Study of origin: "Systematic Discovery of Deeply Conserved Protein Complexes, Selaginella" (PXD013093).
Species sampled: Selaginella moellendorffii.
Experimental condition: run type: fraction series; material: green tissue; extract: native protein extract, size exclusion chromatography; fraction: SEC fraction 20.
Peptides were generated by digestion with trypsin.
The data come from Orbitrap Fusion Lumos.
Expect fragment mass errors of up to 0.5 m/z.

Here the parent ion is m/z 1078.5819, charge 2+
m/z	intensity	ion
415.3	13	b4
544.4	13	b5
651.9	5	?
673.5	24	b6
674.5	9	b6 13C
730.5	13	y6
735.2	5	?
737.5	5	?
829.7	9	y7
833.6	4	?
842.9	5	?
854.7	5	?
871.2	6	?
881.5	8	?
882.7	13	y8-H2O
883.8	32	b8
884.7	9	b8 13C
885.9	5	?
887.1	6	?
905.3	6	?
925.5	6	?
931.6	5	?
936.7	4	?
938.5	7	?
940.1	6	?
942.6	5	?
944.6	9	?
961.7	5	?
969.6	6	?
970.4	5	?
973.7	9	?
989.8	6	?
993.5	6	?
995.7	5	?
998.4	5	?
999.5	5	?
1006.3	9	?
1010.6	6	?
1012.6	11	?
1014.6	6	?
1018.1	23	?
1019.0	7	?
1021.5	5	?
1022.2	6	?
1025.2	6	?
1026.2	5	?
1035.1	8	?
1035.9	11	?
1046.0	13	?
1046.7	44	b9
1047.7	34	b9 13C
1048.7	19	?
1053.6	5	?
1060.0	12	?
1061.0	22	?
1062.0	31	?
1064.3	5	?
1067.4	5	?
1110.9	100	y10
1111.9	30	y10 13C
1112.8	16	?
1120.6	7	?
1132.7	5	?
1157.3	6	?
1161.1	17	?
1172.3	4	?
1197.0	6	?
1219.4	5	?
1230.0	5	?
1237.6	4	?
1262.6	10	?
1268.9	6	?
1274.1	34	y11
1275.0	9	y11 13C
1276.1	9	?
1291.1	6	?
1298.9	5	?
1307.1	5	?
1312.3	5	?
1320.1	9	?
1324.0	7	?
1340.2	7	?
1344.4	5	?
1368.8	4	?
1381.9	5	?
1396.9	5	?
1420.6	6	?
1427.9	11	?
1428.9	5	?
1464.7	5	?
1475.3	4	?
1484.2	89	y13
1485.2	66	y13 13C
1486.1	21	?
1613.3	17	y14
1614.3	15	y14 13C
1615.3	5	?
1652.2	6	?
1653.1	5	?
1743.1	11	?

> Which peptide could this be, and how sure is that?
[Acetyl]-AAMVEEPLYPIAVLIDELK
Probability: 99%

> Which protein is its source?
Phosphatase PP2A regulatory subunit A/Splicing factor 3B subunit 1-like HEAT repeat domain-containing protein (SELMODRAFT_166330, D8QX59), residues 2 to 20; number of other genes with the same peptide: 1.

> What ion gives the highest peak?
You are looking at y10 at m/z 1110.9, which corresponds to the last 10 residues (PIAVLIDELK), charge 1+.

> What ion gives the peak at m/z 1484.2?
It is y13 at m/z 1484.2: the last 13 residues (PLYPIAVLIDELK), charge 1+.